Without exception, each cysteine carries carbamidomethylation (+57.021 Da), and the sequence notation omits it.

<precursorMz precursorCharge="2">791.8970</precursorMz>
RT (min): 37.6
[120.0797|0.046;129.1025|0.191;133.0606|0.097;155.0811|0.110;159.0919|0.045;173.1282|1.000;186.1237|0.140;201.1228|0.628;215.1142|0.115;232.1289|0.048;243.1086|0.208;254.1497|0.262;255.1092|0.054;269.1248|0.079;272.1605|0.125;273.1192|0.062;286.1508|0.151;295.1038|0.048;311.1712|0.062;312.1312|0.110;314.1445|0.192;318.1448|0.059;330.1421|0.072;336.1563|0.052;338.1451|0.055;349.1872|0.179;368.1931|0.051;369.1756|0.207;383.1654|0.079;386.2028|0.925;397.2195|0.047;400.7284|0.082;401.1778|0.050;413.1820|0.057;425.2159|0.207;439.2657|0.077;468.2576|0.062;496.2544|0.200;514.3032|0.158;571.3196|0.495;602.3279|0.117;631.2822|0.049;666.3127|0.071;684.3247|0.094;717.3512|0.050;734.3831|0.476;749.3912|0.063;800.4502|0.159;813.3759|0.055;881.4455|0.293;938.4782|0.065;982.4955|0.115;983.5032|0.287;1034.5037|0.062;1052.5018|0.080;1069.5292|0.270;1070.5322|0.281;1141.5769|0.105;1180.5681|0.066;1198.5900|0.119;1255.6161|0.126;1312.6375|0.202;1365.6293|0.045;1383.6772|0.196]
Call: SIAGGGASTFYGKPGVN
ID confidence: 99%
Close rivals: none
Mods: none; Monoisotopic mass: 1581.7787 Da; Backbone bonds with an ion: 11 of 16; Protein match: methylmalonate-semialdehyde dehydrogenase (CoA acylating) (SMACR_04851, A0A8S8ZY10); Residues: 540-556; Taxon: Sordaria macrospora; Termini: one end was not made by the enzyme; Order not fixed by the main ion series: S1-I2, G6-A7, K13-G15
Labelled peaks:
[120.0797|0.046 "Imm-F";129.1025|0.191 "unknown";133.0606|0.097 "y1";155.0811|0.110 "PG internal";159.0919|0.045 "unknown";173.1282|1.000 "a2";186.1237|0.140 "GK internal";201.1228|0.628 "b2";215.1142|0.115 "unknown";232.1289|0.048 "y2";243.1086|0.208 "AGGG internal";254.1497|0.262 "b3-H2O";255.1092|0.054 "unknown";269.1248|0.079 "unknown";272.1605|0.125 "b3";273.1192|0.062 "GGAS internal";286.1508|0.151 "unknown";295.1038|0.048 "unknown";311.1712|0.062 "b4-H2O";312.1312|0.110 "unknown";314.1445|0.192 "unknown";318.1448|0.059 "STF-H2O internal";330.1421|0.072 "unknown";336.1563|0.052 "STF internal";338.1451|0.055 "unknown";349.1872|0.179 "YGK internal";368.1931|0.051 "b5-H2O";369.1756|0.207 "y4-NH3";383.1654|0.079 "unknown";386.2028|0.925 "b5";397.2195|0.047 "unknown";400.7284|0.082 "unknown";401.1778|0.050 "unknown";413.1820|0.057 "unknown";425.2159|0.207 "b6-H2O";439.2657|0.077 "unknown";468.2576|0.062 "unknown";496.2544|0.200 "b7-H2O";514.3032|0.158 "y5";571.3196|0.495 "y6";602.3279|0.117 "unknown";631.2822|0.049 "unknown";666.3127|0.071 "unknown";684.3247|0.094 "b9-H2O";717.3512|0.050 "y7-NH3";734.3831|0.476 "y7";749.3912|0.063 "unknown";800.4502|0.159 "unknown";813.3759|0.055 "unknown";881.4455|0.293 "y8";938.4782|0.065 "unknown";982.4955|0.115 "y9";983.5032|0.287 "unknown";1034.5037|0.062 "unknown";1052.5018|0.080 "y10-NH3";1069.5292|0.270 "y10";1070.5322|0.281 "y10 13C";1141.5769|0.105 "unknown";1180.5681|0.066 "b13-NH3";1198.5900|0.119 "unknown";1255.6161|0.126 "unknown";1312.6375|0.202 "unknown";1365.6293|0.045 "y15-NH3";1383.6772|0.196 "unknown"]

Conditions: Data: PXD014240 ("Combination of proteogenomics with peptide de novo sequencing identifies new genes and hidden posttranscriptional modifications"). Origin (species): Sordaria macrospora. Recorded for this sample: strain: R19027 (wild type); genotype: wild type; genome: PRJNA391581; material: mycelium; time: 7 days; medium: BMM liquid medium; method: trypsin digestion, pH 8. Protein cleavage by trypsin.